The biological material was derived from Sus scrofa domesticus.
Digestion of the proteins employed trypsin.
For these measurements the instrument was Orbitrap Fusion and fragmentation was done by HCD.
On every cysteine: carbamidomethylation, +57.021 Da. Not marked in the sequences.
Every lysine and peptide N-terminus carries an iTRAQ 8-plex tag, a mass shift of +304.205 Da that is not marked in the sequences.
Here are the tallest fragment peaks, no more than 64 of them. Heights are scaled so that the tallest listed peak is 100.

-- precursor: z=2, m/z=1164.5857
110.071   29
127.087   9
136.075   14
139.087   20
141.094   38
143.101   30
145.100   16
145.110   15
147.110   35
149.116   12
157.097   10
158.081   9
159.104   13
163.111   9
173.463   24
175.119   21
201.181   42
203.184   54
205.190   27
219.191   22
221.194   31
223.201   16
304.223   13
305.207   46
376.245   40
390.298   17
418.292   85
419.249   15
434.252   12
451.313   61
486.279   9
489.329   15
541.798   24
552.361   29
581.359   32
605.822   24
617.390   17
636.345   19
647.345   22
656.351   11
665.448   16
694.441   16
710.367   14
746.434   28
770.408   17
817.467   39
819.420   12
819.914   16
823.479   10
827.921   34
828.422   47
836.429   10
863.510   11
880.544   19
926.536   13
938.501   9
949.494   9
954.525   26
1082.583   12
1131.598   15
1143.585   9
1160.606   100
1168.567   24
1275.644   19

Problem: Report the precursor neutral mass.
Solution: 2327.157 Da, the result of (m/z minus 1.00728) times 2.

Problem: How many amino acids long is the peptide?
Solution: A total of 17 residues.

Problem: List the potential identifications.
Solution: LYLEDDDPVQAEAYINR
ID confidence: 99%
Next best: nothing close

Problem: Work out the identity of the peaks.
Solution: y1 at 175.12 | y5 at 636.35 | y7 at 836.43 | y10 at 1160.61 | y11 at 1275.64 | b1 at 418.29 | b2 at 581.36 | b3 at 694.44 | b4 at 823.48 | b5 at 938.50 | b7 at 1168.57 | y10-17 at 1143.59 | a1 at 390.30 | Y immonium at 136.08

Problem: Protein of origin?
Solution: COP9 signalosome complex subunit 4 (COPS4, A7Y521), residues 154 to 170 (shared; other genes: 1).

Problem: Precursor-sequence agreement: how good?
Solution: We calculate m/z 1164.5867, so the error is -0.8 ppm.

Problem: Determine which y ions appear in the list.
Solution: y1, y5, y7, y10 and y11.